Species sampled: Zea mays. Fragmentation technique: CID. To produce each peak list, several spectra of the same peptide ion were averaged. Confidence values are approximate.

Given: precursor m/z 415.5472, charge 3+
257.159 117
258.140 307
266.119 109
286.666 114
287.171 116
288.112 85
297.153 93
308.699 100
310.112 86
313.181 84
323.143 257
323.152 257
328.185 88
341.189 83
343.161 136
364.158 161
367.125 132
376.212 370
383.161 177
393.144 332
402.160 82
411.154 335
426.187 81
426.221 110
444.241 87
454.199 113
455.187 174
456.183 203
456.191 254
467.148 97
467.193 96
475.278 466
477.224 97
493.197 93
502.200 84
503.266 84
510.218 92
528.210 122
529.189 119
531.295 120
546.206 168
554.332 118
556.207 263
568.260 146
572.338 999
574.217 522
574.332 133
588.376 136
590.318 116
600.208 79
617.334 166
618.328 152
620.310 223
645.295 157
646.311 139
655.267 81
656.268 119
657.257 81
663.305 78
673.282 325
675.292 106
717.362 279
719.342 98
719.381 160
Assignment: GDHTYVPVTQK
Confidence: confident, 99%
Other contenders: nothing close
Chemical formula: C55H85N15O18 | Monoisotopic mass: 1243.6197 Da | Explained intensity: 43% | Bond coverage: 6 of 10
Peak assignments:
  376.212 y3
  475.278 y4
  572.338 y5
  286.666 y5++
  310.112 b3
  411.154 b4
  574.217 b5
  673.282 b6
  257.159 y2-H2O
  258.140 y2-NH3
  393.144 b4-H2O
  556.207 b5-H2O
  655.267 b6-H2O
  383.161 a4
  645.295 a6
  426.221 internal PVTQ